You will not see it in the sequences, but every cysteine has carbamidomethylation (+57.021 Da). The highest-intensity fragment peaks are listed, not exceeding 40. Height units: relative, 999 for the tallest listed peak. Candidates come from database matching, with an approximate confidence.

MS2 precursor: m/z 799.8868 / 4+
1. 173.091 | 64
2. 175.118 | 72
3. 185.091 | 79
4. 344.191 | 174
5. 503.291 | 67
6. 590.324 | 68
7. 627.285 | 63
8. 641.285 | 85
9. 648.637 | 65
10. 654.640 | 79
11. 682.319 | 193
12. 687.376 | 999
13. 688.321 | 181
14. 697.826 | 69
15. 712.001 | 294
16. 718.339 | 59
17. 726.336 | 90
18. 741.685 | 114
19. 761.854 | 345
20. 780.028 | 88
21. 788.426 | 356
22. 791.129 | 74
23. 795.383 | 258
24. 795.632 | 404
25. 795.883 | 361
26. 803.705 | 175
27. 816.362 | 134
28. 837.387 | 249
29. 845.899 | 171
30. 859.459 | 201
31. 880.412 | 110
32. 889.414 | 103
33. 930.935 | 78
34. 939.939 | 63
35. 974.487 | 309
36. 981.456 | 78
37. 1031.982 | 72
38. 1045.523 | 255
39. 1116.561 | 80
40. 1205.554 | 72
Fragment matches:
- int(TA), 173.091
- y1, 175.118
- int(PS), 185.091
- y7++, 344.191
- y5, 503.291
- y6, 590.324
- b13++, 641.285
- y7, 687.376
- b14++, 697.826
- b15++, 726.336
- b24+++, 741.685
- b16++, 761.854
- b25+++, 780.028
- y8, 788.426
- p-H2O++++, 795.383
- p-NH3++++, 795.632
- p-NH3++++ isotope, 795.883
- b26+++, 803.705
- b8, 816.362
- b27+++, 837.387
- b18++, 845.899
- y9, 859.459
- b19-H2O++, 880.412
- b19++, 889.414
- b20-H2O++, 930.935
- b20++, 939.939
- y10, 974.487
- b21-H2O++, 981.456
- b22-H2O++, 1031.982
- y11, 1045.523
- y12, 1116.561
Plausible peptides:
1. SDSRPAMAPGSSHLGAPASTTTAADATPSGSLAR 0.99
Calculated mass: 3195.5215 Da
Mass error: -1.1 ppm
Cleavages seen: 17 of 33
Measured neutral mass: 3195.518 Da
Termini: one end was not made by the enzyme

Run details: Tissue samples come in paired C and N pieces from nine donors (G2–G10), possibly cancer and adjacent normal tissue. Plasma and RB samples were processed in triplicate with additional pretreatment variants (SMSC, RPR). The digestion used trypsin. The fragments were produced by HCD.